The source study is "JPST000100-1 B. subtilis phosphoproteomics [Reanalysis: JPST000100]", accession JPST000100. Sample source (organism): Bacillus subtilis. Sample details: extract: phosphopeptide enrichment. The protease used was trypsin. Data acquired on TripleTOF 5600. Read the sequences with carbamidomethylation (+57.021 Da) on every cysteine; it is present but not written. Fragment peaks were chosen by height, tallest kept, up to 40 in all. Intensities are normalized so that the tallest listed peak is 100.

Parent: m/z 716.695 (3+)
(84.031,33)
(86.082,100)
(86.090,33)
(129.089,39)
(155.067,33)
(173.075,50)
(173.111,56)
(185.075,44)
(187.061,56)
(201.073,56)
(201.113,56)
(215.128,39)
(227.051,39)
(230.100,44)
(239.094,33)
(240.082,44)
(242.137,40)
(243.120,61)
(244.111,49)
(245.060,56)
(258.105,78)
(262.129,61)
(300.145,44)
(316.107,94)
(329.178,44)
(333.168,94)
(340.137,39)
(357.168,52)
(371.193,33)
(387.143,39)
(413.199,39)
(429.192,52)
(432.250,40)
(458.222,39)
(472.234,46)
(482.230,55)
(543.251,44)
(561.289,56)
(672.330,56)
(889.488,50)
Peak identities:
432.250,y4
561.289,y5 +E
387.143,b4
672.330,y6-NH3
482.230,b5-H2O
Peptide call: AEDALEIDTTSLSIQEVADK (0.60)